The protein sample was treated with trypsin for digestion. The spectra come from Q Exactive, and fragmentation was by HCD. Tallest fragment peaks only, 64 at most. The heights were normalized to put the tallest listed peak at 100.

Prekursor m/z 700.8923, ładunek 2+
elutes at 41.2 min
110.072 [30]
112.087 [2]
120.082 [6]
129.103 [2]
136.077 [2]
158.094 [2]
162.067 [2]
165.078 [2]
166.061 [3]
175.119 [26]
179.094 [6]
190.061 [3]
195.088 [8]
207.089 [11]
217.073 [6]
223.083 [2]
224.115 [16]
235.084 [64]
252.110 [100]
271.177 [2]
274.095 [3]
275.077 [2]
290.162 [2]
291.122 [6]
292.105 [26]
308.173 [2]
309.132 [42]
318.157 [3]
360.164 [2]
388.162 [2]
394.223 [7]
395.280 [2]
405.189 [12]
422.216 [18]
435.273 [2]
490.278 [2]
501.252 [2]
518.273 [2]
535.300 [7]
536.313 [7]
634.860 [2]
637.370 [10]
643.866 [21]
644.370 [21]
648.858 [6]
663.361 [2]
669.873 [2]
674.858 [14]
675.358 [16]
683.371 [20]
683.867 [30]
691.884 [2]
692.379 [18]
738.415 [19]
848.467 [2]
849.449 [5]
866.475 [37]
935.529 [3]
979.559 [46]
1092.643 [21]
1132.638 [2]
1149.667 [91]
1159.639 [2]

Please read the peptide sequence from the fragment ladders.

The precursor m/z of 700.8923 at charge 2+ translates to a neutral mass of 1399.770 Da.

y-ion ladder, read starting at the C-terminus, from H2O plus a proton (19.018):
y1 175.119: +156.101 = R
y3 435.273: +260.154 = a gap that fits F + L/I (order open)
y5 637.370: +202.097 = a gap that fits A + M, or T + T (order open)
y6 738.415: +101.045 = T
y7 866.475: +128.060 = Q
y8 979.559: +113.084 = L/I
y9 1092.643: +113.084 = L/I
y10 1149.667: +57.024 = G
Interval from the last y ion to the full peptide (MH+): 251.11 = a gap that fits H + N (order open)

We read the b series from the N-terminus, starting from a proton (1.007):
b2 252.110: +251.103 = a gap that fits H + N (order open)
b3 309.132: +57.022 = G
b4 422.216: +113.084 = L/I
b5 535.300: +113.084 = L/I
b6 663.361: +128.061 = Q

Partial sequence: [251.103]GLLQT[202.097][260.154]R. Each L may be isoleucine.

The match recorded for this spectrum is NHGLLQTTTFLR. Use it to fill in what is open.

251.103: NH, 251.102 by calculation
202.097: TT, 202.095 by calculation
260.154: FL, 260.152 by calculation
Whole peptide: calculated 1399.757 Da, measured 1399.770.

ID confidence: 0.99
Fragment annotation:
mz,ion
110.072,immonium H
112.087,immonium R-NH3
120.082,immonium F
158.094,y1-NH3
175.119,y1
195.088,int(HG)
224.115,a2
235.084,b2-NH3
252.110,b2
271.177,y2-NH3
291.122,b3-H2O
292.105,b3-NH3
308.173,int(HGL)
309.132,b3
394.223,a4
405.189,b4-NH3
422.216,b4
435.273,y3
518.273,b5-NH3
535.300,b5
634.860,y11-H2O^2+
637.370,y5
643.866,y11^2+
644.370,y11^2+ iso1
663.361,b6
691.884,precursor-H2O^2+
692.379,precursor-NH3^2+
738.415,y6
848.467,y7-H2O
849.449,y7-NH3
866.475,y7
979.559,y8
1092.643,y9
1132.638,y10-NH3
1149.667,y10